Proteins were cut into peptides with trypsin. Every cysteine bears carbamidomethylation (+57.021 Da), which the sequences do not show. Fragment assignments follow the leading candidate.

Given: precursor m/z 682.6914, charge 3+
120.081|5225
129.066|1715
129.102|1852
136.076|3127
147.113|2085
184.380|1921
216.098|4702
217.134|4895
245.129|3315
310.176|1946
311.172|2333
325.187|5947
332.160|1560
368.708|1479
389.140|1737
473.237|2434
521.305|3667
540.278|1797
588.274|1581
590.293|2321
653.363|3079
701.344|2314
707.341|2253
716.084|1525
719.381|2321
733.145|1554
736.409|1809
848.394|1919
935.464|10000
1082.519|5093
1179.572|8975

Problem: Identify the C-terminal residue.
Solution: K, lysine.

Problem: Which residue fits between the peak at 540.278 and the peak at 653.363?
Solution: A difference of 113.085 is observed; it matches leucine or isoleucine (L/I), residue mass 113.084.

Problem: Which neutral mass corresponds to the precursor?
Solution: The calculation (m/z − 1.00728) × 3 returns 2045.052 Da.

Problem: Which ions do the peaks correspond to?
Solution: y1 +K at 147.113, y2 +Y at 310.176, y3 +Y at 473.237, y4 +D at 588.274, y5 +I at 701.344, y7 +SF at 935.464, y8 +F at 1082.519, y9 +P at 1179.572, y9^2 at 590.293, b2 +TN at 216.098, b5 +PLN at 540.278, b6 +I at 653.363, y1-18 at 129.102, b7-18 at 736.409, PF-28 internal at 217.134, PF internal at 245.129, NPL internal at 325.187, PFS internal at 332.160, PFSFID internal at 707.341, imm F at 120.081, imm Y at 136.076

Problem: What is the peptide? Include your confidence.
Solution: TNPLNITLPFSFIDYYK
Reliability: 99%

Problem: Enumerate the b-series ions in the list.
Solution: b2, b5 and b6.